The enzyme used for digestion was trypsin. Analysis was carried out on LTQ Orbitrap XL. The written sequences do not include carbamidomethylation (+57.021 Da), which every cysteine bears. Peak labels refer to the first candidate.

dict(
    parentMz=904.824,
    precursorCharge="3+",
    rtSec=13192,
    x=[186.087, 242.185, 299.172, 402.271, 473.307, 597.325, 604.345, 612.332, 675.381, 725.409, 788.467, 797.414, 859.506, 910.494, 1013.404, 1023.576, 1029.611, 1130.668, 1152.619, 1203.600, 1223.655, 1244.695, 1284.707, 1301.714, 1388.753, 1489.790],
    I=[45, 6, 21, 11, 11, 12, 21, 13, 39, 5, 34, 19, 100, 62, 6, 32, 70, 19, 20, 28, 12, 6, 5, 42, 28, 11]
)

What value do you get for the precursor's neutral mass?
The neutral mass is 2711.450 Da, from (m/z − 1.00728) × 3.

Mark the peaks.
402.27 y4, 473.31 y5 +A, 604.35 y6 +M, 675.38 y7 +A, 788.47 y8 +L, 859.51 y9 +A, 1029.61 y11 +GI, 1130.67 y12 +T, 1244.70 y13 +N, 1301.71 y14 +G, 1388.75 y15 +S, 1489.79 y16 +T, 186.09 b2 +GQ, 299.17 b3 +I, 797.41 b8, 910.49 b9 +L, 1023.58 b10 +I, 1152.62 b11 +E, 1223.66 b12 +A, 612.33 b12^2, 242.19 y2-H2O, 1284.71 y14-NH3, 597.33 internal PGDTLI

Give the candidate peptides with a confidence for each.
GQIKPGDTLIEATSGNTGIALAMAAAIK, very strong, 99%

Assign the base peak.
m/z 859.506 represents y9, namely the last 9 residues (ALAMAAAIK), charge 1+.